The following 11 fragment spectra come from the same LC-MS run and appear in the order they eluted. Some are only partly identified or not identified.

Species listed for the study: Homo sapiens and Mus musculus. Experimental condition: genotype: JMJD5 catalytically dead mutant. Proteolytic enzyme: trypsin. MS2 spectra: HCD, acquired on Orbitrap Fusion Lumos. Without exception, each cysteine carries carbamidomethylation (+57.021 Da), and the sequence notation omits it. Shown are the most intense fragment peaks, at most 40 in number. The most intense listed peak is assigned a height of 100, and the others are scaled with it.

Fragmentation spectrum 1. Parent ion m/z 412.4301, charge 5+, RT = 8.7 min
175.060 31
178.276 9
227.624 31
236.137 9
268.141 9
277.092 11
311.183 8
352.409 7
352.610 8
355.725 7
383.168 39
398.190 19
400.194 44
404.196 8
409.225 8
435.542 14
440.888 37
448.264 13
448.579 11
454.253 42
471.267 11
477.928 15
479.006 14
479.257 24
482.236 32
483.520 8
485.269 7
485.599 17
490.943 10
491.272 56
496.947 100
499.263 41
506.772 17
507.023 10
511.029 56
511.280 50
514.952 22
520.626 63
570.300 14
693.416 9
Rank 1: QRDVAQARTHANPRGRPK
ID confidence: 90%
Share of listed intensity explained: 41%
Ions assigned:
* 496.947 = y13^3+
* 520.626 = y14^3+
* 400.194 = b3
* 499.263 = b4
* 383.168 = b3-NH3
* 482.236 = b4-NH3
* 570.300 = b5
* 448.264 = y8^2+
* 471.267 = a4
* 268.141 = b2-NH3
* 693.416 = y6-NH3
* 311.183 = int. PRG
* 355.725 = y6^2+

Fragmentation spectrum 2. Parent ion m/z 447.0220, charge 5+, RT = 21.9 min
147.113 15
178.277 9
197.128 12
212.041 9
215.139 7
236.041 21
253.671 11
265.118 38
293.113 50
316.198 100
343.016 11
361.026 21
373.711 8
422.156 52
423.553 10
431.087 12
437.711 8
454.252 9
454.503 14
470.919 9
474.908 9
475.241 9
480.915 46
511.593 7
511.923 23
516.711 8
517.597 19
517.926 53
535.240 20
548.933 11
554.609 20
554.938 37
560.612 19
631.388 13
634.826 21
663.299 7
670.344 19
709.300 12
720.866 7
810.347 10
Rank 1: YEELQQTAGRHGDDLRNTK
ID confidence: 99%
Share of listed intensity explained: 51%
Ions assigned:
* 316.198 = y5^2+
* 422.156 = b3
* 293.113 = b2
* 480.915 = y13^3+
* 265.118 = a2
* 634.826 = y11^2+
* 535.240 = b4
* 670.344 = y12^2+
* 147.113 = y1
* 631.388 = y5
* 423.553 = y11^3+
* 373.711 = y6^2+
* 720.866 = y13^2+
* 663.299 = b5

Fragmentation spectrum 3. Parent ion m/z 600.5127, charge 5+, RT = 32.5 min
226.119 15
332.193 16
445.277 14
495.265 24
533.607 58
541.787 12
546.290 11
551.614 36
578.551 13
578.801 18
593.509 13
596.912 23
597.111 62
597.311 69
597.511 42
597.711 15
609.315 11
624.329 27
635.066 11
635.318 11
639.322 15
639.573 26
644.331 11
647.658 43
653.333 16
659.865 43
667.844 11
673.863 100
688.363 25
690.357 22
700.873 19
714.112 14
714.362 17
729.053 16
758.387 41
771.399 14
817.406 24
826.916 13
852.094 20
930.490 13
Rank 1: RYLAAQREATSVHDLNDKLENEIANK
ID confidence: 90%
Share of listed intensity explained: 74%
Ions assigned:
* 673.863 = b12^2+
* 597.311 = precursor-NH3^5+ iso1
* 597.111 = precursor-NH3^5+
* 533.607 = b14^3+
* 647.658 = b17^3+
* 597.511 = precursor-NH3^5+ iso2
* 758.387 = y13^2+
* 551.614 = y14^3+
* 624.329 = b11^2+
* 688.363 = y6
* 495.265 = b13^3+
* 817.406 = y7
* 596.912 = precursor-H2O^5+
* 690.357 = b18^3+
* 852.094 = b22^3+
* 700.873 = y12^2+
* 578.801 = y10-NH3^2+
* 332.193 = y3
* 597.711 = precursor-NH3^5+ iso3
* 445.277 = y4
* 826.916 = y14^2+
* 930.490 = y8
* 609.315 = b16^3+
* 644.331 = y11^2+

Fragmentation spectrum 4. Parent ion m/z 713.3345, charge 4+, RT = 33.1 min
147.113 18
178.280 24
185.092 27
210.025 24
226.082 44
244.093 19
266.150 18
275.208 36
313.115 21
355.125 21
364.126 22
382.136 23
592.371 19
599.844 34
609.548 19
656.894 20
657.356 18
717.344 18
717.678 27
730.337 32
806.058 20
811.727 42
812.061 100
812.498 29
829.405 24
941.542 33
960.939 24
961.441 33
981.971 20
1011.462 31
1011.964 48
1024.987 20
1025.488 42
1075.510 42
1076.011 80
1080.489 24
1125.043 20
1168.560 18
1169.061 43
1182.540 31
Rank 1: ENSSPSVTSANLDHTKPCWYWDKK
ID confidence: 90%
Share of listed intensity explained: 51%
Ions assigned:
* 812.061 = y20^3+ iso1
* 1076.011 = y17^2+ iso1
* 226.082 = b2-H2O
* 1169.061 = y19^2+ iso1
* 1075.510 = y17^2+
* 811.727 = y20^3+
* 1025.488 = y16^2+ iso1
* 275.208 = y2
* 1182.540 = y8
* 717.678 = y17^3+ iso1
* 313.115 = b3-H2O
* 1125.043 = y18^2+
* 1024.987 = y16^2+
* 244.093 = b2
* 1168.560 = y19^2+
* 717.344 = y17^3+
* 147.113 = y1

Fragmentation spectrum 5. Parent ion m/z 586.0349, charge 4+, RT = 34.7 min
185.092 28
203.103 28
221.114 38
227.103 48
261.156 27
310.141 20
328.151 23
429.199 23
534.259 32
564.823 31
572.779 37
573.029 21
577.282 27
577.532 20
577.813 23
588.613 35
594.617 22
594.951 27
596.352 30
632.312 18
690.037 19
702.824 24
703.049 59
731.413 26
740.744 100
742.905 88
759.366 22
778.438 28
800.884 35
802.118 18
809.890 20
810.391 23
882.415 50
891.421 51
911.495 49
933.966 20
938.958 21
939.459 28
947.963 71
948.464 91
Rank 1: ECVHGRPFFHHLTYLPETT
ID confidence: 90%
Share of listed intensity explained: 45%
Ions assigned:
* 948.464 = b15^2+ iso1
* 947.963 = b15^2+
* 891.421 = b14^2+
* 882.415 = b14-H2O^2+
* 221.114 = y2
* 800.884 = b13-H2O^2+
* 939.459 = b15-NH3^2+
* 203.103 = y2-H2O
* 594.951 = b14^3+ iso1
* 702.824 = b11^2+
* 328.151 = int. PET
* 810.391 = b13^2+ iso1
* 429.199 = y4-H2O
* 594.617 = b14^3+
* 759.366 = b12^2+
* 938.958 = b15-H2O^2+
* 310.141 = int. PET-H2O
* 809.890 = b13^2+
* 632.312 = b15^3+

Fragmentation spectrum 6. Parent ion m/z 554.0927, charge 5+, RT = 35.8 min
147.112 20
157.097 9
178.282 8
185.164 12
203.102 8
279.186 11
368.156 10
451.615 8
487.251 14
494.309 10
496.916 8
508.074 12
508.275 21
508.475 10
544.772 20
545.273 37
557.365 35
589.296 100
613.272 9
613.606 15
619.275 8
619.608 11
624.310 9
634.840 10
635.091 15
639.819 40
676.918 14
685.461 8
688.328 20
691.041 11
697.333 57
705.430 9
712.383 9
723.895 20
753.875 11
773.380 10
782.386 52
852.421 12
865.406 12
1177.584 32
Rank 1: TEHASGIGDHSQHGPGWTLLKPSLIK
ID confidence: 90%
Share of listed intensity explained: 26%
Ions assigned:
* 557.365 = y5
* 508.275 = y24^5+ iso1
* 147.112 = y1
* 676.918 = y12^2+
* 508.074 = y24^5+
* 691.041 = y19^3+
* 279.186 = y5^2+
* 619.608 = b18^3+ iso1
* 508.475 = y24^5+ iso2
* 368.156 = b3
* 705.430 = y13^2+
* 685.461 = y6
* 203.102 = a2
* 619.275 = b18^3+
* 451.615 = y12^3+
Further peaks fit a co-eluting peptide: VGIDTPDIDIHGPEGK, 3+, precursor 554.95. Ions: b2 157.097, y5 487.251, y6 624.310, y8 852.421, y11 1177.584

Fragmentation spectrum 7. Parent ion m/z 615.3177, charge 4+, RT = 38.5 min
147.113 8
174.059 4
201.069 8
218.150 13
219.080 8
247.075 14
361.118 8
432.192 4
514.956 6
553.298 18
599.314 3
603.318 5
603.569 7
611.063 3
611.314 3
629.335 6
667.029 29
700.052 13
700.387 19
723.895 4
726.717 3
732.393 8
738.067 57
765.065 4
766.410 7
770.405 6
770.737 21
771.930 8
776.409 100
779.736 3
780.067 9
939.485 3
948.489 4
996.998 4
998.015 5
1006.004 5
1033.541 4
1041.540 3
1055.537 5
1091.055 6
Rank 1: MDNVLIDDRRIHVDFSQSVAK
ID confidence: 99%
Share of listed intensity explained: 71%
Ions assigned:
* 776.409 = y20^3+
* 738.067 = y19^3+
* 667.029 = y17^3+
* 700.387 = y18^3+ iso1
* 553.298 = y14^3+
* 247.075 = b2
* 700.052 = y18^3+
* 218.150 = y2
* 219.080 = a2
* 771.930 = y13^2+
* 361.118 = b3
* 147.113 = y1
* 766.410 = y7
* 629.335 = y16^3+
* 514.956 = y13^3+
* 611.314 = precursor-NH3^4+ iso1
* 611.063 = precursor-NH3^4+

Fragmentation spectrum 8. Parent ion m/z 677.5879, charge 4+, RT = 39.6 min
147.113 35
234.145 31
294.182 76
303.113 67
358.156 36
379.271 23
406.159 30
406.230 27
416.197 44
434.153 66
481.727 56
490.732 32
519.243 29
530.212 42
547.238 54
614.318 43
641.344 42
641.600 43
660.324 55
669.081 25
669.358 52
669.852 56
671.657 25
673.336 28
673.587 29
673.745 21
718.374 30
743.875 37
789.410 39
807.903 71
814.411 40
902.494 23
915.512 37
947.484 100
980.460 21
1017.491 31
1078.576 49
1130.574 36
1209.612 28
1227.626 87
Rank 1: EHSRQINDIQLSRDMTMFVTASK
ID confidence: 90%
Share of listed intensity explained: 26%
Ions assigned:
* 807.903 = y14^2+
* 481.727 = b8-H2O^2+
* 814.411 = y21^3+
* 789.410 = b13^2+
* 743.875 = y13^2+
* 147.113 = y1
* 490.732 = b8^2+
* 234.145 = y2
* 673.587 = precursor-NH3^4+ iso1
* 673.336 = precursor-NH3^4+
* 406.230 = y4
* 980.460 = b8

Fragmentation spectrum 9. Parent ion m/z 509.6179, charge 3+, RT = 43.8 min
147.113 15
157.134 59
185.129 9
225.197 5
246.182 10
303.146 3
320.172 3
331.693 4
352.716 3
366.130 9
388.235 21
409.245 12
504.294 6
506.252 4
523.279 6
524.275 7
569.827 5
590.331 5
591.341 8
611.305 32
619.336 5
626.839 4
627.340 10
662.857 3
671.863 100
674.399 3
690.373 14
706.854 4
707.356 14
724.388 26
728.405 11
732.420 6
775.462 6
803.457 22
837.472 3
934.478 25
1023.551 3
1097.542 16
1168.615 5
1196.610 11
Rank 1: AIYRWLLSDYVK
ID confidence: 99%
Share of listed intensity explained: 73%
Ions assigned:
* 671.863 = y10^2+
* 157.134 = a2
* 611.305 = y5
* 724.388 = y6
* 803.457 = b6
* 147.113 = y1
* 707.356 = y6-NH3
* 690.373 = b5
* 409.245 = y3
* 728.405 = y11^2+
* 246.182 = y2
* 185.129 = b2
* 366.130 = int. SDY
* 524.275 = y4
* 504.294 = b4
* 775.462 = a6
* 619.336 = int. IYRW
* 590.331 = y9^2+
* 506.252 = int. YRW
* 837.472 = y7
* 662.857 = y10-H2O^2+
* 1023.551 = y8
* 320.172 = int. YR

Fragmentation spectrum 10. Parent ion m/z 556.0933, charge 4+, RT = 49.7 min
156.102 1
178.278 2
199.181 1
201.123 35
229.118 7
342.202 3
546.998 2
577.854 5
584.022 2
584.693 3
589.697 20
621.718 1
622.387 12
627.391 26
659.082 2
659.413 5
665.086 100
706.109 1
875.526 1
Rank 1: DIILPFRVIPLVREVGRTK
ID confidence: 60%
Ions assigned:
* 665.086 = y17^3+
* 201.123 = a2
* 627.391 = y16^3+
* 589.697 = y15^3+
* 229.118 = b2
* 577.854 = y10^2+
* 342.202 = b3
* 875.526 = y15-NH3^2+

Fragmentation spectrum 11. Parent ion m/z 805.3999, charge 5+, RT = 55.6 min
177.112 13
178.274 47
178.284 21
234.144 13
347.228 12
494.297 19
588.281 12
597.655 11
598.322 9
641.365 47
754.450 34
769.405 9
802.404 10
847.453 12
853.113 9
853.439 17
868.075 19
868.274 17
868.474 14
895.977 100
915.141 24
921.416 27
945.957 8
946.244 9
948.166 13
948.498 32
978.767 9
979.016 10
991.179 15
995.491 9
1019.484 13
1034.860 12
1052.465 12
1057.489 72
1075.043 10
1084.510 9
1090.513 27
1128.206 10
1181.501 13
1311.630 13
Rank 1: KAEQMFGEMEVWNAISERDRLEIYEDVLFFLSK
ID confidence: 90%
Share of listed intensity explained: 49%
Ions assigned:
* 1057.489 = b26^3+
* 641.365 = y5
* 754.450 = y6
* 948.498 = y23^3+ iso1
* 1090.513 = b27^3+
* 921.416 = b8
* 915.141 = y22^3+
* 494.297 = y4
* 991.179 = y24^3+
* 234.144 = y2
* 948.166 = y23^3+
* 1181.501 = b10
* 347.228 = y3
* 588.281 = b5
* 1034.860 = y25^3+
* 1128.206 = b28^3+
* 853.113 = y21^3+